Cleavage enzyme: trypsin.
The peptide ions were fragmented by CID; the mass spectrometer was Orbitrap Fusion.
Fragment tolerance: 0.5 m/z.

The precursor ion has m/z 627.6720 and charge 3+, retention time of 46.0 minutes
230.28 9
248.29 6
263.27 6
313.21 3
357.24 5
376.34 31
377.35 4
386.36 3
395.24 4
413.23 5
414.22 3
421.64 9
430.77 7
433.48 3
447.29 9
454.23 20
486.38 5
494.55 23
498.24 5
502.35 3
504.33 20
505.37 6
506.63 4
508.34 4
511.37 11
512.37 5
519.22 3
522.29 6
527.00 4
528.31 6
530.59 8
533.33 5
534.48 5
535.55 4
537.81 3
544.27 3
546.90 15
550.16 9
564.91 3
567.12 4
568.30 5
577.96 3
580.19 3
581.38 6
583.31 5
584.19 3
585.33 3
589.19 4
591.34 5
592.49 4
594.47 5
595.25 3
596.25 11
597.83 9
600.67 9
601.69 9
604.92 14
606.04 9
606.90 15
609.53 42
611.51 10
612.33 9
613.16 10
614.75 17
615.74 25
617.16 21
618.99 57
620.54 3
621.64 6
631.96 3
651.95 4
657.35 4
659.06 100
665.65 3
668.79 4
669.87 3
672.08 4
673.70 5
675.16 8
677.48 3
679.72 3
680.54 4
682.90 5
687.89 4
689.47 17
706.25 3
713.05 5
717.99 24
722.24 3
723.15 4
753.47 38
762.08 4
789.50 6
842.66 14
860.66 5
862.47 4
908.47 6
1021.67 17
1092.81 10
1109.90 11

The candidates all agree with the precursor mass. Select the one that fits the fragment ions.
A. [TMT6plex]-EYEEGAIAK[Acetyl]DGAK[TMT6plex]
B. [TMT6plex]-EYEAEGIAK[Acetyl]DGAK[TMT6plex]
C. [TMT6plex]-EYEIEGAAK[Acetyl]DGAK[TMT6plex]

B, that is, [TMT6plex]-EYEAEGIAK[Acetyl]DGAK[TMT6plex]. The b and y ion matches total 19 for A, 21 for B and 19 for C.

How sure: 99%
Fragment matches: y1 at 376.34, y1 M+1 at 377.35, y2 at 447.29, y11^3+ at 454.23, y3 or b2-18 at 504.33, b7^2+ at 511.37, b2 at 522.29, b8^2+ at 546.90, y10-18^2+ at 606.90, y10^2+ at 615.74, b10^2+ at 689.47, b11^2+ at 717.99, b12^2+ at 753.47, y5 at 789.50, y6 at 860.66, b6 at 908.47, b7 at 1021.67